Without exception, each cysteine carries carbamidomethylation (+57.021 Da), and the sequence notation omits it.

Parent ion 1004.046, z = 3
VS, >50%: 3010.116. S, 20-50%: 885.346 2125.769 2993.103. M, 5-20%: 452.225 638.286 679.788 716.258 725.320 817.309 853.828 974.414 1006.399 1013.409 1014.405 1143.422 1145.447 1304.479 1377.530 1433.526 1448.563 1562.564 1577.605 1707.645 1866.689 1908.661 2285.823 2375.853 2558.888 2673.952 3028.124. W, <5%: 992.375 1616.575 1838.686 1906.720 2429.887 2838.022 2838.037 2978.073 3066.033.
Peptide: RWENCDIQDCAEECMQCSGENYR (confidence 0.99)
Modifications: only the fixed ones | Molecular formula: C117H176N38O46S5 | Monoisotopic mass: 3009.1204 Da | Cleavages seen: 13 of 22 | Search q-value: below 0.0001 | Neutral mass: 3009.116 Da | Residues whose order the peaks leave open: R1-I7, D9-C10, N21-R23
Fragment matches:
ion	m/z
y3	452.23
y5	638.29
y6	725.32
y13(2+)	817.31
b13(2+)	853.83
y7	885.35
b7	974.41
y8	1013.41
y8 iso1	1014.41
b17(2+)	1143.42
y10	1304.48
b10	1377.53
y11	1433.53
b11	1448.56
y12	1562.56
b12	1577.61
y13-NH3	1616.58
a14	1838.69
b14	1866.69
y15	1908.66
b16	2125.77
b17	2285.82
b19	2429.89
b20	2558.89
parent	3010.12

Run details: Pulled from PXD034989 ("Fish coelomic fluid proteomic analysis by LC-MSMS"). Digested with trypsin. Source instrument: timsTOF Pro.